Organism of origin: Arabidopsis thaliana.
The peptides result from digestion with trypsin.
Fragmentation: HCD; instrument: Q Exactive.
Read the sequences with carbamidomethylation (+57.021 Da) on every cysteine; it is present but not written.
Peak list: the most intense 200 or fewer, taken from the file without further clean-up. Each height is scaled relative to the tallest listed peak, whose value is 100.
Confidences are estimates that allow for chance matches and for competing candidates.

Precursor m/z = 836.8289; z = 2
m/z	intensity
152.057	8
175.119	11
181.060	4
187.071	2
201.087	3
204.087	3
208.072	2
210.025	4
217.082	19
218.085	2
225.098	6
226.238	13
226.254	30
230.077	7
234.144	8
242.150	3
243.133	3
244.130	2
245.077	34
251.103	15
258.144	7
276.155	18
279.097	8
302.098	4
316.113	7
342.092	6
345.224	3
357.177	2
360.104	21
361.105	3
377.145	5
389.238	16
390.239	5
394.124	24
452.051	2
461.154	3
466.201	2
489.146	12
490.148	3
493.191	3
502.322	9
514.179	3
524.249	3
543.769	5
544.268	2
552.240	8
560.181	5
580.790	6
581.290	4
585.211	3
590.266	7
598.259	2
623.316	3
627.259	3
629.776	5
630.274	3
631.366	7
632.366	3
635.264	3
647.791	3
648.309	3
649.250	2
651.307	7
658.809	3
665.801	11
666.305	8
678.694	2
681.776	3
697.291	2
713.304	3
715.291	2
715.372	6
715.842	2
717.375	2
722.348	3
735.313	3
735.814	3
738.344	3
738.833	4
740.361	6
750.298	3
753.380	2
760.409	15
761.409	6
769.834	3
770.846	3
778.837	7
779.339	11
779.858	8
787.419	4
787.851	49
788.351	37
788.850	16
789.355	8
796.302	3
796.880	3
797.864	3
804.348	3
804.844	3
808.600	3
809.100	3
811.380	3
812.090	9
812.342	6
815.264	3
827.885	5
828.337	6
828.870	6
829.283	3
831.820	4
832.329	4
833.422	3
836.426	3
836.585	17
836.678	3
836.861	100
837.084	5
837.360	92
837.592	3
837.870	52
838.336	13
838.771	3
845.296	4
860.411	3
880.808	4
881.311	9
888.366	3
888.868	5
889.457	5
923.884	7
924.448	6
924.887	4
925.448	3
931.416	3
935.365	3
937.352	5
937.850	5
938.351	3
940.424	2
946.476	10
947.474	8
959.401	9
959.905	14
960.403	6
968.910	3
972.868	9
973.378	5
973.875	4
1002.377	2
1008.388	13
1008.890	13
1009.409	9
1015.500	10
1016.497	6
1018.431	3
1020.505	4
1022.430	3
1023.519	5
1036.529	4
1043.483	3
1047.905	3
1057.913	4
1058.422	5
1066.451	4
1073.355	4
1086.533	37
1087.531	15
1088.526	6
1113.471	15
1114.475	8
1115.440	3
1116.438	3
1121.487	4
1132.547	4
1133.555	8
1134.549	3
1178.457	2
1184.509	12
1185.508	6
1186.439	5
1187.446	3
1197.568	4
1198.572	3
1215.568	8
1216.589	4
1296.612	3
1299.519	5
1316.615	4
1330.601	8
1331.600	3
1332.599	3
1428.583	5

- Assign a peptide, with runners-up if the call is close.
  DEDEAS(+79.97)GEEELLEK - 99%

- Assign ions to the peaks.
  y2 276.155 | y3 389.238 | y4 502.322 | y5 631.366 | y6 760.409 | y7 889.457 | y8 946.476 | y9 1113.471 | y10 1184.509 | y12 1428.583 | b2 245.077 | b3 360.104 | b4 489.146 | b5 560.181 | y2-H2O 258.144 | y9-H3PO4 1015.500 | y10-H3PO4 1086.533 | y10-H3PO4^2+ 543.769 | y11-H3PO4 1215.568 | y12-H3PO4 1330.601 | y12-H3PO4^2+ 665.801 | b3-H2O 342.092 | b8-H3PO4 815.264 | b10-H3PO4 1073.355 | b11-H3PO4 1186.439 | b12-H3PO4 1299.519 | a2 217.082 | a4 461.154 | GE internal 187.071 | EA internal 201.087 | EL internal 243.133 | DEA internal 316.113 | a2 iso1 218.085 | b3 iso1 361.105 | y3 iso1 390.239 | b4 iso1 490.148 | y10-H3PO4^2+ iso1 544.268 | y5 iso1 632.366 | y12-H3PO4^2+ iso1 666.305 | y6 iso1 761.409 | y8 iso1 947.474 | y9-H3PO4 iso1 1016.497 | y10-H3PO4 iso1 1087.531 | y10-H3PO4 iso2 1088.526 | y9 iso1 1114.475 | y10 iso1 1185.508 | b11-H3PO4 iso1 1187.446 | y12-H3PO4 iso1 1331.600 | y12-H3PO4 iso2 1332.599

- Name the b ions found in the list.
  b2, b3, b4 and b5.

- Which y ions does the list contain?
  y2, y3, y4, y5, y6, y7, y8, y9, y10 and y12.

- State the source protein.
  High mobility group B protein 1 (HMGB1, O49595), residues 141 to 154 (not unique: other genes encoding it, 1).